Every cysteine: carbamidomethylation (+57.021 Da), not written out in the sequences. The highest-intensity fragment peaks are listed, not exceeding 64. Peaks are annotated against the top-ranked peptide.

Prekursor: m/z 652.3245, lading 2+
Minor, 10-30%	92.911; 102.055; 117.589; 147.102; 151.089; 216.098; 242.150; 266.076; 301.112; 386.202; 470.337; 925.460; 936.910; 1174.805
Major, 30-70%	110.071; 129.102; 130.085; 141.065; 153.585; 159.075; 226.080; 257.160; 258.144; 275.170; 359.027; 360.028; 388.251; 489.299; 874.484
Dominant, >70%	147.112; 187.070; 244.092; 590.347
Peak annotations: 147.112 y1; 275.170 y2; 388.251 y3; 489.299 y4; 590.347 y5; 874.484 y8; 187.070 b2; 301.112 b3; 129.102 y1-H2O; 130.085 y1-NH3; 257.160 y2-H2O; 258.144 y2-NH3; 159.075 a2; 216.098 int(EN-CO); 226.080 int(EN-H2O); 242.150 int(LQ); 244.092 int(EN); 386.202 int(GNIT); 102.055 Imm-E
Proposed sequence: GENEGNITTLQK
Estimated probability: 99%
PTMs: none | Error: -5.5 ppm | Share of listed intensity explained: 71% | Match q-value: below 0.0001 | Protein: CRISPR-associated protein Cas7/Cst2/DevR (devR, A0A0K2GBH8) | Location: 21-32 | Species: Nitrospira moscoviensis | Order taken from the database: G1-E2, G5-I7

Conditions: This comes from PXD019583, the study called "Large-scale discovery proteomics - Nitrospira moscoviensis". Taxonomy: Nitrospira moscoviensis. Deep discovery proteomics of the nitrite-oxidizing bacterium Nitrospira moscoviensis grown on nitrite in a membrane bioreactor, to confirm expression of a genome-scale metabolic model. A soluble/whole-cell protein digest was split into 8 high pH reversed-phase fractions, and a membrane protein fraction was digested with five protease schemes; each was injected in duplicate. Conditions of this sample: run type: fraction series; strain: M-1; genome: NZ_CP011801.1; material: cells; medium: NOB mineral salts medium with nitrite; setting: membrane bioreactor, steady state; extract: soluble protein fraction, high pH reversed-phase fractionated; fraction: high pH fraction 8. Digestion enzyme: trypsin. Measurements were performed with Q Exactive as the instrument.